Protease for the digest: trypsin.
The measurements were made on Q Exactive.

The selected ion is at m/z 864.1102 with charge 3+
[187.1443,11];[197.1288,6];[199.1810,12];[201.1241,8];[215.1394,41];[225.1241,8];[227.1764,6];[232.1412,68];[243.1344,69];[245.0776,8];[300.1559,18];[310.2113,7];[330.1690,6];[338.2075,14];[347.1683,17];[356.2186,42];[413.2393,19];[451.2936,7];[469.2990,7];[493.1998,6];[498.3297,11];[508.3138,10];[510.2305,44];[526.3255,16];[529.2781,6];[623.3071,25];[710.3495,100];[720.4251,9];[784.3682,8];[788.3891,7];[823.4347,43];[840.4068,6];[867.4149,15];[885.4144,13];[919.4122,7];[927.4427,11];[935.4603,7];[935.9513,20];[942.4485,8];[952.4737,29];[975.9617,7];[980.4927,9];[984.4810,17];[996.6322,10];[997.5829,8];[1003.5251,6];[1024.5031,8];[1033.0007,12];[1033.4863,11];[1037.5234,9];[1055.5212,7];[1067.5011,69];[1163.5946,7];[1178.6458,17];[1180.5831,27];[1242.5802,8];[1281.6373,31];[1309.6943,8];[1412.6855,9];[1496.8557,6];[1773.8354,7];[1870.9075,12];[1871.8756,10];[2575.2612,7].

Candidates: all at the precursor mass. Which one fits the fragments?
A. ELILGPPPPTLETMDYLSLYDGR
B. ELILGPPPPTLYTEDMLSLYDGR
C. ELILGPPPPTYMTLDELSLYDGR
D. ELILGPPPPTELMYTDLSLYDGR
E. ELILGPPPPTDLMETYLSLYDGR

It's C: ELILGPPPPTYMTLDELSLYDGR. Compare the matched b and y ions: 16 for A, 16 for B, 23 for C, 16 for D and 16 for E.

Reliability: 99%
Fragment matches: 199.1810 int. LI-CO; 201.1241 int. LS; 215.1394 a2; 225.1241 b2-H2O; 227.1764 int. LI; 232.1412 y2; 243.1344 b2; 245.0776 int. DE; 330.1690 int. TLD; 338.2075 b3-H2O; 347.1683 y3; 356.2186 b3; 451.2936 b4-H2O; 469.2990 b4; 493.1998 y4-NH3; 498.3297 a5; 508.3138 b5-H2O; 510.2305 y4; 526.3255 b5; 623.3071 y5; 710.3495 y6; 720.4251 b7; 823.4347 y7; 927.4427 y16-NH3²⁺; 935.4603 y8-NH3; 935.9513 y16²⁺; 952.4737 y8; 975.9617 y17-NH3²⁺; 984.4810 y17²⁺; 997.5829 b10-H2O; 1024.5031 y18-NH3²⁺; 1033.0007 y18²⁺; 1067.5011 y9; 1178.6458 b11; 1180.5831 y10; 1281.6373 y11; 1309.6943 b12; 1412.6855 y12; 1773.8354 y15; 1870.9075 y16